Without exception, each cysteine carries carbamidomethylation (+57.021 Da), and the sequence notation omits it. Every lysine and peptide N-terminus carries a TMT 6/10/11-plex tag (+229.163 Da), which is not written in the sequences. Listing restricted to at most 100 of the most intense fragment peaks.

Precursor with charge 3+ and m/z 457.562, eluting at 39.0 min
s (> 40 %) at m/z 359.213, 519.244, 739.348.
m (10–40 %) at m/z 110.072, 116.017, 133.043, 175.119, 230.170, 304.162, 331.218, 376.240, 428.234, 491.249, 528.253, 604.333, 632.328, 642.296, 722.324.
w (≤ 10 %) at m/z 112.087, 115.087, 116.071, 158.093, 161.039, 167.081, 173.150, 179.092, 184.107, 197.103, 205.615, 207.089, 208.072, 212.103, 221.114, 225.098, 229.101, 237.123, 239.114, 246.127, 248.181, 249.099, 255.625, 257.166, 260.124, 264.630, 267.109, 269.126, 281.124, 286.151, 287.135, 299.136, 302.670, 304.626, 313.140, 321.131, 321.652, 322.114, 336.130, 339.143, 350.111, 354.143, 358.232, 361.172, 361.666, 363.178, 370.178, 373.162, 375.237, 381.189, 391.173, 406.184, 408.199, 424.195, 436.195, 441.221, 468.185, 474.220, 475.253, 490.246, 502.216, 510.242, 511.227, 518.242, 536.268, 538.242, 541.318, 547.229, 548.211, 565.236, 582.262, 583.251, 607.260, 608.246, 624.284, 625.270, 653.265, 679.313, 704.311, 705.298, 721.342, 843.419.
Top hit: ECIPNSHER
Confidence: confident, 99%
Formula: C53[13C]4H92N17[15N]O19S
Calculated mass: 1369.6611 Da
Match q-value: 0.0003
From protein: Serotransferrin (TF, A0ABI7XZV6)
Position in protein: 534-542
Species: Felis catus
Measured neutral mass: 1369.664 Da
Explained peaks: 110.07 [imm. H] | 112.09 [imm. R-NH3] | 133.04 [imm. C(cam)] | 158.09 [y(1)-NH3] | 175.12 [y(1)] | 184.11 [int(PN-CO)] | 197.10 [int(SH-CO)] | 207.09 [int(SH-H2O)] | 212.10 [int(PN)] | 221.11 [y(3) 2+] | 225.10 [int(SH)] | 230.17 [intact tag] | 239.11 [int(HE-CO)] | 249.10 [int(HE-H2O)] | 255.63 [y(4)-H2O 2+] | 264.63 [y(4) 2+] | 267.11 [int(HE)] | 281.12 [int(PNS-H2O)] | 286.15 [y(2)-H2O] | 287.14 [y(2)-NH3] | 299.14 [int(PNS)] | 304.16 [y(2)] | 313.14 [y(5)-NH3 2+] | 321.13 [int(NSH-H2O)] | 321.65 [y(5) 2+] | 331.22 [a(1)] | 336.13 [int(SHE-H2O)] | 339.14 [int(NSH)] | 354.14 [int(SHE)] | 359.21 [b(1)] | 361.17 [y(6)-H2O 2+] | 361.67 [y(6)-NH3 2+] | 370.18 [y(6) 2+] | 424.20 [y(3)-NH3] | 436.20 [int(PNSH)] | 441.22 [y(3)] | 468.19 [int(NSHE)] | 491.25 [a(2)] | 510.24 [y(4)-H2O] | 511.23 [y(4)-NH3] | 519.24 [b(2)] | 528.25 [y(4)] | 565.24 [int(PNSHE)] | 604.33 [a(3)] | 624.28 [y(5)-H2O] | 625.27 [y(5)-NH3] | 632.33 [b(3)] | 642.30 [y(5)] | 721.34 [y(6)-H2O] | 722.32 [y(6)-NH3] | 739.35 [y(6)] | 843.42 [b(5)]

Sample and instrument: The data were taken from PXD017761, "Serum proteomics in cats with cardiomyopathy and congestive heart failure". Sample organism: Felis catus. The study looks for serum protein biomarkers of feline primary cardiomyopathy with congestive heart failure. Serum from cats with cardiomyopathy and congestive heart failure, cats with asymptomatic cardiomyopathy and healthy cats was compared by TMT-based quantitative proteomics. Each run is a TMT sixplex pool of five samples plus a pooled internal standard. Proteolytic enzyme: trypsin. Note that the instrument was Q Exactive.